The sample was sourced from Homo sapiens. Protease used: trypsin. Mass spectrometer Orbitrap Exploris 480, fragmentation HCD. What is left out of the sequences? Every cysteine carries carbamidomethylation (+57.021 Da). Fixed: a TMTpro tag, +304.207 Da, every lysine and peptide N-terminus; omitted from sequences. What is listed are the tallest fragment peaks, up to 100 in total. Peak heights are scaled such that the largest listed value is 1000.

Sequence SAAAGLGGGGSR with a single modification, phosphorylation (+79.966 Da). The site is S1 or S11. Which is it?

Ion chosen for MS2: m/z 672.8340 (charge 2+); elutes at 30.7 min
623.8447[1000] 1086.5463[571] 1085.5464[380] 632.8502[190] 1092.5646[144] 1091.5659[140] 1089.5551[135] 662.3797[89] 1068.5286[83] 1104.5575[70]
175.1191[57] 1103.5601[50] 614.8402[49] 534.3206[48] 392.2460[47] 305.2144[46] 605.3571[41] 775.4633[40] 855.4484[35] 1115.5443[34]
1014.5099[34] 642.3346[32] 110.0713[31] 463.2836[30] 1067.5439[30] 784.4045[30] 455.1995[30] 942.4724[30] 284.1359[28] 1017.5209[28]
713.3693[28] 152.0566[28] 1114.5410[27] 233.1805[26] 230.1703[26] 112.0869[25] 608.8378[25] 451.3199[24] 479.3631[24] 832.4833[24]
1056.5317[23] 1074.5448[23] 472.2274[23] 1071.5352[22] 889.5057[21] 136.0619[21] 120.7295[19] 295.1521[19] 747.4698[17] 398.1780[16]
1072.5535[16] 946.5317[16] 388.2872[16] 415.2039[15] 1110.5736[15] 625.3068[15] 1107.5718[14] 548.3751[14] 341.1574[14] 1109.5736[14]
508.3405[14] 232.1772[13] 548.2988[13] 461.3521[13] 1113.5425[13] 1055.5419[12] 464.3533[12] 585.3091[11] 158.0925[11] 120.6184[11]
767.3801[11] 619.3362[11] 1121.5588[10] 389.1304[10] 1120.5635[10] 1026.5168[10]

Answer: S11 (SAAAGLGGGGS(+79.97)R). Localization to S11 is in line with b1 at 392.2460, b3 at 534.3206 and b5 at 662.3797; localization to S1 is not.

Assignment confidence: 99%
Peaks accounted for: 112.0869 immonium R-NH3 | 158.0925 y1-NH3 | 175.1191 y1 | 305.2144 whole tag | 392.2460 b1 | 415.2039 y5-H3PO4 | 463.2836 b2 | 472.2274 y6-H3PO4 | 534.3206 b3 | 585.3091 y7-H3PO4 | 605.3571 b4 | 623.8447 precursor-H3PO4++ | 642.3346 y8-H3PO4 | 662.3797 b5 | 713.3693 y9-H3PO4 | 747.4698 a6 | 775.4633 b6 | 784.4045 y10-H3PO4 | 832.4833 b7 | 855.4484 y11-H3PO4 | 889.5057 b8 | 946.5317 b9